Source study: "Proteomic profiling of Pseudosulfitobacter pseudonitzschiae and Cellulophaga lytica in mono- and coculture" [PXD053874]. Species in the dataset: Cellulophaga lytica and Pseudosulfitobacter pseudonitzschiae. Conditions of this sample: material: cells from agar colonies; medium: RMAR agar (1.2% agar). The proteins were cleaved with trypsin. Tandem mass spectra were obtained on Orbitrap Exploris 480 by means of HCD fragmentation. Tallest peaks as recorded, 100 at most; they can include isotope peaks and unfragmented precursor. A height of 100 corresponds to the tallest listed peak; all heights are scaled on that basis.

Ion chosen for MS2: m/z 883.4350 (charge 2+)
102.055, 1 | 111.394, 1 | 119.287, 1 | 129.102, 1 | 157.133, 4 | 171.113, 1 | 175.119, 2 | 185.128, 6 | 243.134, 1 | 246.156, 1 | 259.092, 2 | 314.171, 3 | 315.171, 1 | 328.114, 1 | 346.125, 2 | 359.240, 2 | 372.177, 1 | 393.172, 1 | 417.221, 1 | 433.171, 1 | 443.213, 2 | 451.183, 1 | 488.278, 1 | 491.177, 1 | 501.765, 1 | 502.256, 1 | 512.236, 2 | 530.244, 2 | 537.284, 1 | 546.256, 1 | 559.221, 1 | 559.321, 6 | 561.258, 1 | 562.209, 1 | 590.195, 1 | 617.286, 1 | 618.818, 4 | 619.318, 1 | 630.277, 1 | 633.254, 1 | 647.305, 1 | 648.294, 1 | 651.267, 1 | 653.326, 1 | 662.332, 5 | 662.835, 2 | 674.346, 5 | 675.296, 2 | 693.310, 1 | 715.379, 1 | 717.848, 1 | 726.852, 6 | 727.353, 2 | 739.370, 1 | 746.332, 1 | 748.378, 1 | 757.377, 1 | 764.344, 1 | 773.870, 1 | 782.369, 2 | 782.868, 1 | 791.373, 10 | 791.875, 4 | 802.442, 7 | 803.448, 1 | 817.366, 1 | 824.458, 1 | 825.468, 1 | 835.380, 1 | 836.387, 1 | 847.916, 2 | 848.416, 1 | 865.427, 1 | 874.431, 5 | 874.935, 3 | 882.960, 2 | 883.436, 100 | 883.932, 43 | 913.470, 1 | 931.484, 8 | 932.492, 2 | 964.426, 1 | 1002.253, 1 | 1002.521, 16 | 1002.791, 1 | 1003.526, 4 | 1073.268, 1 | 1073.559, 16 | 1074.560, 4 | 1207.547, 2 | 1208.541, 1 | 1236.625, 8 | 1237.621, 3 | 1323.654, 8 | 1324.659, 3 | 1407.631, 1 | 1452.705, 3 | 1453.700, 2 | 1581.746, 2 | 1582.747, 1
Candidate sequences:
1. ALEESYAAEKDAELAR (99%)
Modified residues: none
Molecular formula: C75H120N20O29
Calculated monoisotopic mass: 1764.8530 Da
Backbone bonds with an ion: 15 of 15
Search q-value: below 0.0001
Protein match: Band 7 protein (Celly_1033, F0REQ7)
Position in protein: 283-298
Taxon: Cellulophaga lytica
Precursor neutral mass: 1764.855 Da
Residues the ladder does not order: none
Marked peaks: p^2 (883.436); p^2 iso1 (883.932); y(10) (1073.559); y(9) (1002.521); y(14)^2 (791.373); y(12) (1323.654); y(8) (931.484); y(11) (1236.625); y(7) (802.442); y(13)^2 (726.852); b(2) (185.128); y(5) (559.321); y(12)^2 (662.332); y(6) (674.346); p-18^2 (874.431); y(10) iso1 (1074.560); y(14)^2 iso1 (791.875); a(2) (157.133); y(9) iso1 (1003.526); y(11)^2 (618.818); y(13) (1452.705); b(3) (314.171); y(12) iso1 (1324.659); p-18^2 iso1 (874.935); y(11) iso1 (1237.621); int. EE (259.092); y(13)^2 iso1 (727.353); y(14)-18^2 (782.369); y(12)^2 iso1 (662.835); y(15)^2 (847.916); y(1) (175.119); b(4) (443.213); b(11) (1207.547); y(3) (359.240); b(5) (530.244); y(8) iso1 (932.492); y(14) (1581.746); b(5)-18 (512.236); int. EES (346.125); b(6)-18 (675.296); y(13) iso1 (1453.700); y(10)^2 (537.284); y(7) iso1 (803.448); int. EES-18 (328.114); b(7) (764.344); b(6) (693.310); y(15)^2 iso1 (848.416); b(7)-18 (746.332); int. LEE (372.177); y(14) iso1 (1582.747); y(11)^2 iso1 (619.318); y(13)-18^2 (717.848); b(13) (1407.631); y(2) (246.156); y(14)-18^2 iso1 (782.868); b(11) iso1 (1208.541); b(8) (835.380); y(4) (488.278); int. LE (243.134); y(12)-18^2 (653.326); b(9) (964.426); b(8)-18 (817.366); b(8) iso1 (836.387); y(8)-18 (913.470); Imm-E (102.055); int. ESYA (451.183); y(9)^2 (501.765)